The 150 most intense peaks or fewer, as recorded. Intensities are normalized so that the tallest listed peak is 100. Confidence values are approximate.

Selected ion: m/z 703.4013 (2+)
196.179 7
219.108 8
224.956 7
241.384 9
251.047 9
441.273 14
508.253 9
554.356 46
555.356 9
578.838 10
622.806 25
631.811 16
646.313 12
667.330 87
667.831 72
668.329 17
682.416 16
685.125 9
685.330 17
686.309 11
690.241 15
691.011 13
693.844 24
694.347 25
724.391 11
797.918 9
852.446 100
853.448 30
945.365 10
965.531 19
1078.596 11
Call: DIVLIGAGVLSTTF
Confidence: 0.85
Competing matches: something unlisted (0.15)
Formula: C65H108N14O20; Monoisotopic mass: 1404.7864 Da; Error: +1.1 ppm; Share of listed intensity explained: 36%; Bonds covered: 3 of 13; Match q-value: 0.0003; Protein: Probable malate:quinone oxidoreductase 2 (mqo2, P65424); Precursor neutral mass: 1404.788 Da; Cleavage: one end was not made by the enzyme; Order not fixed by the main ion series: D1-L4, G6-A7, G8-F14
Marked peaks:
852.446: y9
554.356: b5
853.448: y9 isotope
965.531: y10
682.416: b7
441.273: b4
724.391: y7
555.356: b5 isotope

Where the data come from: Taxonomy: Staphylococcus aureus. Recorded for this sample: strain: USA300 JE2; material: cells; medium: tryptic soy agar with 100 mM MgCl2; time: 24 h growth; extract: streptavidin enrichment of probe-labelled proteins. Proteins were cut into peptides with trypsin. MS/MS on LTQ Orbitrap, fragmentation by CID.